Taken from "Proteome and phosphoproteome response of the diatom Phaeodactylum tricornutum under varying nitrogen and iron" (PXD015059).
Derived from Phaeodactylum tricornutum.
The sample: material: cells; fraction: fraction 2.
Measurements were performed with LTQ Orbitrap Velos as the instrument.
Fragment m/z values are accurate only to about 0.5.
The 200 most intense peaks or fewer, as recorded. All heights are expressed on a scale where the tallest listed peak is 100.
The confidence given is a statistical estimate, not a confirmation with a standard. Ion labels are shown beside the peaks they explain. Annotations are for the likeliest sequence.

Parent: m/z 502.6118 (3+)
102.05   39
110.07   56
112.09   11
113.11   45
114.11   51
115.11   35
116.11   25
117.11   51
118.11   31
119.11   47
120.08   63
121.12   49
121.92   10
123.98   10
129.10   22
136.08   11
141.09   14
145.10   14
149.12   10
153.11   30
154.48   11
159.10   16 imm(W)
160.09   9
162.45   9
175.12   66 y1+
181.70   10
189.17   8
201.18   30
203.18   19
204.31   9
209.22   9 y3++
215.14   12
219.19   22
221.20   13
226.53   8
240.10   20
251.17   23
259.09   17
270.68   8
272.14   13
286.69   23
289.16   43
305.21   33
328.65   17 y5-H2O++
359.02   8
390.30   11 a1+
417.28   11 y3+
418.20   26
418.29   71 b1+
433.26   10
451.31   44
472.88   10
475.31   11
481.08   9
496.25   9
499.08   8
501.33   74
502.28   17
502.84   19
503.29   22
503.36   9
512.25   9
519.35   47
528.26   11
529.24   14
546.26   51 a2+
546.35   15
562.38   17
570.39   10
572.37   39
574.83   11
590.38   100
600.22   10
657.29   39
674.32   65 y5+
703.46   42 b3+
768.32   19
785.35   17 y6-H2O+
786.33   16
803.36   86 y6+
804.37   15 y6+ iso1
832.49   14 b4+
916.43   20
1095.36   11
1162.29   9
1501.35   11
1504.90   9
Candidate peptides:
1. (+304.21)-IREEAWIER | highly likely
Mods: an iTRAQ 8-plex tag on the N-terminus
Mass error: -11.2 ppm
Share of listed intensity explained: 23%
Bonds covered: 5 of 8
Order not shown by the fragments: R2-E3, A5-W6, I7-E8